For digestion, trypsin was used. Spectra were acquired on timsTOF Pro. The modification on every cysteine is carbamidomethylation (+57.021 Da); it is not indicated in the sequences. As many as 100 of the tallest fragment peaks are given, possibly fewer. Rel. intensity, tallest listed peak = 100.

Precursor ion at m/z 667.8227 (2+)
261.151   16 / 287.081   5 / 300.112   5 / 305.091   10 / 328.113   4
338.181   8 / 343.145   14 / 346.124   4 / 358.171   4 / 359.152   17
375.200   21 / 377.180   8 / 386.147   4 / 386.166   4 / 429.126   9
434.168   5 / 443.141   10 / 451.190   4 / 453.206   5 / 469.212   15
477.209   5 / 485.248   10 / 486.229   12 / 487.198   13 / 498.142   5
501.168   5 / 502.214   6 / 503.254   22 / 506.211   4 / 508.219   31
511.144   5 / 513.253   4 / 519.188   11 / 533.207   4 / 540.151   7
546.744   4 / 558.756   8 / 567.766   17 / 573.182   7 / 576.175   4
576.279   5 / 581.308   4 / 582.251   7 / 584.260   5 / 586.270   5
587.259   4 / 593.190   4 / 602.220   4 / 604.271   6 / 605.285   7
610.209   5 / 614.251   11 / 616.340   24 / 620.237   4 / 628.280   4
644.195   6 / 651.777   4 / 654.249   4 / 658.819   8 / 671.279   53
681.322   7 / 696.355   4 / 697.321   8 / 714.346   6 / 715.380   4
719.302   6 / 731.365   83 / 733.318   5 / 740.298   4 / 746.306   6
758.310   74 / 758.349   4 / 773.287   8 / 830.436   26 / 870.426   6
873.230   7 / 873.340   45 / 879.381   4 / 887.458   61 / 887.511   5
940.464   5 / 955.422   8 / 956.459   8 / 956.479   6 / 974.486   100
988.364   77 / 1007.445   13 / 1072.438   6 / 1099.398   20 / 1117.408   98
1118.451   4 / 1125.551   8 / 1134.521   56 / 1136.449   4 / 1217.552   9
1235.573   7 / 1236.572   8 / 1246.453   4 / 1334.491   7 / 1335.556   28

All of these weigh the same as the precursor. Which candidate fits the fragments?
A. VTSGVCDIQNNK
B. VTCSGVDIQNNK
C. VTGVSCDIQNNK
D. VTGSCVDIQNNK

B - VTCSGVDIQNNK. Matched b and y ions per candidate: 10 for A, 13 for B, 10 for C and 11 for D.

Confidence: near certain, 99%
Fragment annotation: 974.486 -> y9; 731.365 -> y6; 887.458 -> y8; 1134.521 -> y10; 830.436 -> y7; 616.340 -> y5; 503.254 -> y4; 375.200 -> y3; 567.766 -> y10++; 261.151 -> y2; 343.145 -> b3-H2O; 487.198 -> b5-H2O; 486.229 -> y4-NH3; 485.248 -> y4-H2O; 305.091 -> internal CSG; 1217.552 -> y11-H2O; 558.756 -> y10-H2O++; 658.819 -> precursor-H2O++; 1236.572 -> y11 M+1; 1235.573 -> y11; 870.426 -> y8-NH3; 714.346 -> y6-NH3; 719.302 -> b7; 956.479 -> y9-H2O; 604.271 -> b6; 576.279 -> a6; 287.081 -> internal CSG-H2O; 586.270 -> b6-H2O; 358.171 -> y3-NH3
Probable second peptide in the scan: SEEDDSYMDSR, 2+, precursor 667.25. Ions: 346.124 -> b3; 377.180 -> y3; 508.219 -> y4; 576.175 -> b5; 671.279 -> y5; 758.310 -> y6; 873.340 -> y7; 988.364 -> y8; 1117.408 -> y9; 1246.453 -> y10